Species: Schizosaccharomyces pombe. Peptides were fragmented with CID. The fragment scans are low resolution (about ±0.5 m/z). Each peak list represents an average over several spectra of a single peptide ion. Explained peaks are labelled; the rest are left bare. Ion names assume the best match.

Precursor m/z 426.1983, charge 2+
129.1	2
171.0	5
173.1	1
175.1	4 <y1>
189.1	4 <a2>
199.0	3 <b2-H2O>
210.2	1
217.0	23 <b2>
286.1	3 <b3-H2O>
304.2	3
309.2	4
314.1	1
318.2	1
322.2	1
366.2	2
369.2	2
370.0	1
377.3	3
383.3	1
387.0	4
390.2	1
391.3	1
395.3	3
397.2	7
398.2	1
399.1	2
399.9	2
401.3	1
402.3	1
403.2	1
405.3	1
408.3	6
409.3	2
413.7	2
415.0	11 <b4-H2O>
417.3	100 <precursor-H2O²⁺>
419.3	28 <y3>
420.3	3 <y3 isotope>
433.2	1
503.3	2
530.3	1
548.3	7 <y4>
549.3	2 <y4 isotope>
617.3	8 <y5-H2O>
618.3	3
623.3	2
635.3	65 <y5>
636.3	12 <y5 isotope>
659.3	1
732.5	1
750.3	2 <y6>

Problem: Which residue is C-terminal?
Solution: It is arginine (R).

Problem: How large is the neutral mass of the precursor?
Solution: Multiplying (m/z − 1.00728) by 2 gives a neutral mass of 850.382 Da.

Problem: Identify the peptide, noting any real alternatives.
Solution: TDSEPFR
Estimated probability: 0.99